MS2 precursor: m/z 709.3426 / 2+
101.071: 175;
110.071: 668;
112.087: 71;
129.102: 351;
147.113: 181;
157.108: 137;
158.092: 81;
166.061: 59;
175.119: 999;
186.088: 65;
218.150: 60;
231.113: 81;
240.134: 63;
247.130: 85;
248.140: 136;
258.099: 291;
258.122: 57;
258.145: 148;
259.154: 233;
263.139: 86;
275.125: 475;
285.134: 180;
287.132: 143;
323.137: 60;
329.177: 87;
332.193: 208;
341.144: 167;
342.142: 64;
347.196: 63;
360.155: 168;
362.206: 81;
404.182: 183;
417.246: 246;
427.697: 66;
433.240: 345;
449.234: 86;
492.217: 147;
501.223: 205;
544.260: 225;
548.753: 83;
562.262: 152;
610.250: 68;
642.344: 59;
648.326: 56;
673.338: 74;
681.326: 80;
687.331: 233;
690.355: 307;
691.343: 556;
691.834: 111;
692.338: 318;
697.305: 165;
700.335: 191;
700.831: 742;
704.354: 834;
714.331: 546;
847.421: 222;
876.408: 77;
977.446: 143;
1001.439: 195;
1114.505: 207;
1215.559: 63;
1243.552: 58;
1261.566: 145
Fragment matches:
- 175.119: y(1)
- 417.246: y(3)
- 704.354: y(6)
- 876.408: y(8)
- 977.446: y(9)
- 1114.505: y(10)
- 1261.566: y(11)
- 714.331: b(6)
- 1001.439: b(9)
- 501.223: b(9)^2+
- 1243.552: b(11)
- 157.108: y(1)-H2O
- 158.092: y(1)-NH3
- 287.132: y(2)-NH3
- 687.331: y(6)-NH3
- 697.305: b(6)-NH3
- 427.697: b(8)-H2O^2+
- 492.217: b(9)-H2O^2+
- 548.753: b(10)-H2O^2+
- 700.335: parent-H2O^2+
- 700.831: parent-NH3^2+
- 285.134: int FH
- 110.071: imm. H
- 112.087: imm. R-NH3
Proposed sequence: RFHTGDGTEIER (confident)
Precursor mass error: -2.8 ppm
Matched intensity: 51%
Backbone bonds with an ion: 7 of 11
Protein match: Amino acid permease NAAP1 (pmg, Q1K4N1)

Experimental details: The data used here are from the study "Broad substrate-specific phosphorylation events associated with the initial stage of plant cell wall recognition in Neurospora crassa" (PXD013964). This sample is of Neurospora crassa origin. The sample: strain: FGSC 2489; genotype: wild type; medium: Vogel's salts, pre-grown on 2% sucrose; treatment: glucomannodextrins; dose: 2 mM; time: 2 minute. Proteins were digested with trypsin. Data acquired on Q Exactive.